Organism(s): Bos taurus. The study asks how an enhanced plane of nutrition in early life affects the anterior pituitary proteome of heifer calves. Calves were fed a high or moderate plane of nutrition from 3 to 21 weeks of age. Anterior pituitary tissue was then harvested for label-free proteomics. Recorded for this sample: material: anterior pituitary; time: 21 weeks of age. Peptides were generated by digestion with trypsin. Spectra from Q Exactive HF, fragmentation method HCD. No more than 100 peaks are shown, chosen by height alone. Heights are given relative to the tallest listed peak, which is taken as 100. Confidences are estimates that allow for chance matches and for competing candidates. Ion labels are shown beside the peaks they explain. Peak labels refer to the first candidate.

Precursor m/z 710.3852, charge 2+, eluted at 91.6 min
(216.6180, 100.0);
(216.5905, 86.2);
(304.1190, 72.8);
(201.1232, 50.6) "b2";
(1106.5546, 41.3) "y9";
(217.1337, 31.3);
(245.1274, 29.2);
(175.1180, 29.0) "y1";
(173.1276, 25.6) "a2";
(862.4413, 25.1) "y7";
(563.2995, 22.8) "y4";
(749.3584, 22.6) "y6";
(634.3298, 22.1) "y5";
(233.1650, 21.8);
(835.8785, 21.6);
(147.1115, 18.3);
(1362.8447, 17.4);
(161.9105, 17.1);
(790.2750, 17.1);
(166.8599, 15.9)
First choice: SLLPFLDAPYQR (99%)
Modifications: none
Calculated mass: 1418.7558 Da
Explained intensity: 35%
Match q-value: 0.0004
From protein: E3 ubiquitin-protein ligase RNF213 (LOC509283, A0A3Q1LV49)
Organism: Bos taurus
Precursor neutral mass: 1418.756 Da